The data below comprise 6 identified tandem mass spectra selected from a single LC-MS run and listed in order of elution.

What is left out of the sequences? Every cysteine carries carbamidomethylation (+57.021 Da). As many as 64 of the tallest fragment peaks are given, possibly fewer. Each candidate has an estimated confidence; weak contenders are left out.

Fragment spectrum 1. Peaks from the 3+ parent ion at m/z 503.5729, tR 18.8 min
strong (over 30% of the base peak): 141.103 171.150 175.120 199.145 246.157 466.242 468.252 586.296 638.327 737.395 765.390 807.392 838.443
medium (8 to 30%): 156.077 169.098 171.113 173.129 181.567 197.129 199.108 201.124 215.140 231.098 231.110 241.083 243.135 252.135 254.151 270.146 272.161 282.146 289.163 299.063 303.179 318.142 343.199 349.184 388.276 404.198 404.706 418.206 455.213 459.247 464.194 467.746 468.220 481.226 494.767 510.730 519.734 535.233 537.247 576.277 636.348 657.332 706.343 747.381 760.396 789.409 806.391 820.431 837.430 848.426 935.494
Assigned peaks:
y1 175.120
y5 586.296
y2 246.157
y8 2+ 455.213
y10 2+ 576.277
y9 2+ 519.734
a2 231.098
b2-H2O 241.083
Candidate sequences: {"EEVLEGEHPQDAR": "90%"}

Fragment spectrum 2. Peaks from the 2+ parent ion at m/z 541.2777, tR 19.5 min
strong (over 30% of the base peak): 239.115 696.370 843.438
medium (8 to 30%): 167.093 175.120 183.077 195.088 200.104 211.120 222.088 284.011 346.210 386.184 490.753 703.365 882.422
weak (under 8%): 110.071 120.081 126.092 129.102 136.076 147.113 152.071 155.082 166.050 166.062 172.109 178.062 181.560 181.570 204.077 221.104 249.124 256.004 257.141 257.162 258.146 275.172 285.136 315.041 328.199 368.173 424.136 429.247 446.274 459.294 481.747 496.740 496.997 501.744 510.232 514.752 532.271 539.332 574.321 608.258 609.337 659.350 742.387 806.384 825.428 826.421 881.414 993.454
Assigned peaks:
y6 843.438
b2 239.115
y5 696.370
y7 2+ 490.753
b3 386.184
y1 175.120
a2 211.120
Imm-H 110.071
y4 609.337
Imm-K(ac)-NH3 126.092
HF internal 285.136
Imm-F 120.081
y6-H2O 825.428
y3 446.274
HF-CO internal 257.141
b2-H2O 221.104
Imm-Y 136.076
b3-H2O 368.173
y2-NH3 328.199
parent-H2O 2+ 532.271
y3-NH3 429.247
y7-H2O 2+ 481.747
Candidate sequences: {"THFSYTK[Acetyl]R": "99%"}

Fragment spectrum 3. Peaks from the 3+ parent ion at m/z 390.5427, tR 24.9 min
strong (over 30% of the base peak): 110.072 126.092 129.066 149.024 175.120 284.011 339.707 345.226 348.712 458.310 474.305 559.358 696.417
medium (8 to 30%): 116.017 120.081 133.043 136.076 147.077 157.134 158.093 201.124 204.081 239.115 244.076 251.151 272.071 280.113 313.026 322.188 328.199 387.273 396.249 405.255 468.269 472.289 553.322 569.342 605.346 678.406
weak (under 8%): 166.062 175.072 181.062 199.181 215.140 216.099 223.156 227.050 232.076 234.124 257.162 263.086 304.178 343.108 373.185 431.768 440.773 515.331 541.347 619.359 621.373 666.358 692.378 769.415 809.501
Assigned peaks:
y4 559.358
y1 175.120
Imm-H 110.072
y5 2+ 348.712
y5-H2O 2+ 339.707
y3 458.310
Imm-K(ac)-NH3 126.092
y5 696.417
y2 345.226
Imm-C(cam) 133.043
LH internal 251.151
y2-NH3 328.199
b2-H2O 272.071
y1-NH3 158.093
y6-H2O 2+ 396.249
ALH internal 322.188
CA-CO internal 204.081
y5-H2O 678.406
y6 2+ 405.255
HT internal 239.115
y7 2+ 440.773
CA internal 232.076
y6 809.501
LH-CO internal 223.156
y4-H2O 541.347
b3-H2O 343.108
TL internal 215.140
y7-H2O 2+ 431.768
Candidate sequences: {"ECALHTLK[Acetyl]R": "99%"}

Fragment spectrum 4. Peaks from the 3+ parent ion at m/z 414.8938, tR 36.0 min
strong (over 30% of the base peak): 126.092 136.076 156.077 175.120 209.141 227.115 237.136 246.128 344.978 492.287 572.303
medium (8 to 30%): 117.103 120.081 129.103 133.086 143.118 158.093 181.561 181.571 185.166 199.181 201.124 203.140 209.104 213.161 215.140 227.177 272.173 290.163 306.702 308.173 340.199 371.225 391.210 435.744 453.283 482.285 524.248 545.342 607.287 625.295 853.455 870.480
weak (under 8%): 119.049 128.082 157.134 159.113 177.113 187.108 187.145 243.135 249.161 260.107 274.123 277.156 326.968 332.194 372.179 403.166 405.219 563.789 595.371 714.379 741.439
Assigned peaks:
y9 2+ 572.303
y8 2+ 492.287
y1 175.120
y7 2+ 435.744
y6 2+ 371.225
y7-NH3 853.455
y2 272.173
y7 870.480
y4-NH3 482.285
y1-NH3 158.093
y5 2+ 306.702
b2 260.107
y9-NH3 2+ 563.789
y5-NH3 595.371
y6 741.439
CIE internal 403.166
IEE internal 372.179
Candidate sequences: {"VCIEEIARPR": "99%"}

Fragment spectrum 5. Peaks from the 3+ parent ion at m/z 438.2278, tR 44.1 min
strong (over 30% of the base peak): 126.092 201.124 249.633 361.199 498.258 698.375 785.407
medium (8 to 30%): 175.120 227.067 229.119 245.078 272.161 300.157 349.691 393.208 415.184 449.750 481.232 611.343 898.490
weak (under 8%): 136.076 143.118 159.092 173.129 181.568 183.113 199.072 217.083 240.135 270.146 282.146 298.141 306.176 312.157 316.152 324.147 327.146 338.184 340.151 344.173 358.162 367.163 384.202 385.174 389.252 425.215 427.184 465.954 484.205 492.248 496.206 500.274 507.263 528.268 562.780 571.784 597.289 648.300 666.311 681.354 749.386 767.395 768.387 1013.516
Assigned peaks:
Imm-K(ac)-NH3 126.092
y3 498.258
y6 785.407
y2 361.199
y5 698.375
LS internal 201.124
y3 2+ 249.633
a2 272.161
y1 175.120
b3 415.184
y4 611.343
y6 2+ 393.208
ED internal 245.078
b2 300.157
y7 898.490
DL internal 229.119
y7 2+ 449.750
ED-H2O internal 227.067
y3-NH3 481.232
y5 2+ 349.691
y9-H2O 2+ 562.780
b2-H2O 282.146
y8 2+ 507.263
a4 500.274
y6-H2O 767.395
b4 528.268
LS-CO internal 173.129
y6-NH3 768.387
y2-NH3 344.173
y4 2+ 306.176
EDL-H2O internal 340.151
ED-CO internal 217.083
SSIH internal 425.215
LS-H2O internal 183.113
y5-NH3 681.354
HW internal 324.147
a1 143.118
y8 1013.516
y6-H2O 2+ 384.202
DLS-H2O internal 298.141
SIH internal 338.184
Imm-W 159.092
y9 2+ 571.784
b5-H2O 597.289
EDL internal 358.162
DLS internal 316.152
Candidate sequences: {"K[Acetyl]EDLSSIHWR": "98%"}

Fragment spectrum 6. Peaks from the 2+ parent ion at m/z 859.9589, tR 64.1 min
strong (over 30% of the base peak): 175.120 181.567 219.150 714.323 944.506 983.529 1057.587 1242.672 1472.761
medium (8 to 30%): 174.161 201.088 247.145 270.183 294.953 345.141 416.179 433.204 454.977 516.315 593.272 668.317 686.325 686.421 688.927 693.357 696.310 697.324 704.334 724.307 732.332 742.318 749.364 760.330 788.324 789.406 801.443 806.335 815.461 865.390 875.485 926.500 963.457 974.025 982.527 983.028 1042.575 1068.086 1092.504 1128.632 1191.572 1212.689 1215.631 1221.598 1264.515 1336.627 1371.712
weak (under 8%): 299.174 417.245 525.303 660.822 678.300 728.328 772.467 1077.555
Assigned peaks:
y7 944.506
y8 1057.587
y1 175.120
y10 1242.672
a2 219.150
y12 1472.761
y6 815.461
y9 1128.632
b2 247.145
y7-H2O 926.500
y11 1371.712
TEN internal 345.141
TENA internal 416.179
y4 516.315
y5 686.421
y3 417.245
NAI internal 299.174
Candidate sequences: {"FVTENAIEEK[Acetyl]VIER": "99%"}

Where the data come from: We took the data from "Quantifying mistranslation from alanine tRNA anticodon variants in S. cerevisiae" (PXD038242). The sample was prepared from Saccharomyces cerevisiae. The study measures how much alanine is wrongly incorporated into yeast proteins when cells express one of 57 alanine tRNAs with altered anticodons. Each strain carries a single-copy plasmid with one tRNA variant under doxycycline induction, and the proteome is analysed by LC-MS/MS to detect substitutions of the codon-specified amino acid by alanine. Sample details: material: cells; medium: medium lacking leucine and uracil. Peptides were generated by digestion with trypsin. The mass spectrometer used was Orbitrap Eclipse, with HCD as the fragmentation method.